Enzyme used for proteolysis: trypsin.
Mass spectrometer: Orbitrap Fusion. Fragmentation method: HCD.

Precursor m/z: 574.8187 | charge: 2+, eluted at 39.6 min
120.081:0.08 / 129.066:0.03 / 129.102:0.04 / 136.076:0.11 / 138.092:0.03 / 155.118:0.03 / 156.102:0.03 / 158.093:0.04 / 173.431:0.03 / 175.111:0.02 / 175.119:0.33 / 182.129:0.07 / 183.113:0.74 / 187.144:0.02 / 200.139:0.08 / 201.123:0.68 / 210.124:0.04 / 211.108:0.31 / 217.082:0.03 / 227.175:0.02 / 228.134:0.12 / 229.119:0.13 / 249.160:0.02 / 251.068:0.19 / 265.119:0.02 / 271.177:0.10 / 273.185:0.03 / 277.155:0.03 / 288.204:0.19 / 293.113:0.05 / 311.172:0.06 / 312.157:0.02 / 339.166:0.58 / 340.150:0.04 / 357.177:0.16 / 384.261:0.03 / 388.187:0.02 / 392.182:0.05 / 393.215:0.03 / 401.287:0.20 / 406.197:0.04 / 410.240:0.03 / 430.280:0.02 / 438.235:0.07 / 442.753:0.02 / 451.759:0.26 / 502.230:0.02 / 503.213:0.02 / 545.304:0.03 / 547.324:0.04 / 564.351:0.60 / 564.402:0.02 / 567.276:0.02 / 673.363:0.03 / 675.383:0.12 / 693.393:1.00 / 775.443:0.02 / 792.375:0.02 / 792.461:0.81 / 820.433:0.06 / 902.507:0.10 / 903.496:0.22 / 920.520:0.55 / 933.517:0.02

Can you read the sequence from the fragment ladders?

The 2+ precursor at m/z 574.8187 corresponds to a neutral mass of 1147.623 Da.

Series: y; read from: C-terminus; start: water plus a proton (19.018):
y1 175.119: +156.101 = R
y2 288.204: +113.085 = L/I
y3 401.287: +113.083 = L/I
y4 564.351: +163.064 = Y
y5 693.393: +129.042 = E
y6 792.461: +99.068 = V
y7 920.520: +128.059 = Q
Gap from the last y ion to MH+: 228.11 = a gap that could be D + L/I, or E + V, or M + P

For the b series, read from the N-terminus and start from a proton (1.007):
b2 229.119: +228.112 = a gap that could be D + L/I, or E + V, or M + P
b3 357.177: +128.058 = Q

The steps fix [gap 228.112]QVEYLLR, where a mass stands for residues that they leave open. I and L are not distinguished.

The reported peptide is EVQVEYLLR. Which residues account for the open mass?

Gap 228.112 -> EV (228.111)
Calculated mass 1147.624 Da; observed 1147.623 Da.

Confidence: confident
Annotation:
693.393  y5
792.461  y6
201.123  a2
564.351  y4
339.166  b3-H2O
920.520  y7
175.119  y1
211.108  b2-H2O
451.759  y7-H2O^2+
903.496  y7-NH3
401.287  y3
288.204  y2
357.177  b3
229.119  b2
228.134  internal VQ
675.383  y5-H2O
136.076  Y immonium
271.177  y2-NH3
902.507  y7-H2O
200.139  internal VQ-CO
438.235  b4-H2O
293.113  internal EY
392.182  internal VEY
340.150  b3-NH3
406.197  internal EYL
158.093  y1-NH3
547.324  y4-NH3
384.261  y3-NH3
277.155  internal YL
249.160  internal YL-CO
388.187  internal EYL-H2O
265.119  internal EY-CO
567.276  b5-H2O
227.175  internal LL